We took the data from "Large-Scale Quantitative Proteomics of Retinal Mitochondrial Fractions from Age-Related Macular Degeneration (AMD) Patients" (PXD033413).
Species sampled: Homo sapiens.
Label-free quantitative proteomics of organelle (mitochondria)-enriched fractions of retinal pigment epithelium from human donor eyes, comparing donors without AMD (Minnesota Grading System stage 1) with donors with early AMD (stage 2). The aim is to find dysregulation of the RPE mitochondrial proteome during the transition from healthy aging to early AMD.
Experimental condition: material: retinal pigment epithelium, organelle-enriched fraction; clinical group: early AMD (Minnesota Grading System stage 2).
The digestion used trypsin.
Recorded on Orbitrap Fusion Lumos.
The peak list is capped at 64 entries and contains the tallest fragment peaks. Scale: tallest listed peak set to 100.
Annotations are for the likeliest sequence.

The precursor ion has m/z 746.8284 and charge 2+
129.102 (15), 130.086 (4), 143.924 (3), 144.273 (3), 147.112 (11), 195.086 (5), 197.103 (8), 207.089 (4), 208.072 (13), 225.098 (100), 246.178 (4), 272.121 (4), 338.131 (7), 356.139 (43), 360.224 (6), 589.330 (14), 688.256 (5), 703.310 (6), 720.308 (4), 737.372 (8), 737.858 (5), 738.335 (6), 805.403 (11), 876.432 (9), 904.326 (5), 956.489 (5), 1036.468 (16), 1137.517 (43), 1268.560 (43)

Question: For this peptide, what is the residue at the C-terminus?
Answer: K, lysine.

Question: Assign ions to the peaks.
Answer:
147.112 y1 +K
246.178 y2 +V
360.224 y3 +N
589.330 y5 +TQ
805.403 y7 +TD
876.432 y8 +A
1036.468 y9 +C[+57.0215]
1137.517 y10 +T
1268.560 y11 +M
703.310 y12^2 +H
225.098 b2 +SH
356.139 b3 +M
688.256 b6 +TC[+57.0215]A
904.326 b8 +TD
129.102 y1-H2O
130.086 y1-NH3
207.089 b2-H2O
338.131 b3-H2O
197.103 a2

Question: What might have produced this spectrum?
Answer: SHMTC[+57.0215]ATDTQNVK
Confidence: firm, 99%
Also possible: none found

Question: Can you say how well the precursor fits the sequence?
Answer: m/z (calc) = 746.8296; error = -1.6 ppm.

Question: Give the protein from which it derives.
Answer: Guanine nucleotide-binding protein G(t) subunit alpha-1 (GNAT1, P11488), residues 317 to 329 (not unique: other genes encoding it, 2).

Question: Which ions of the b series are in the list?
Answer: b2, b3, b6 and b8.

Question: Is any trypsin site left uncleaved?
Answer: Zero missed sites.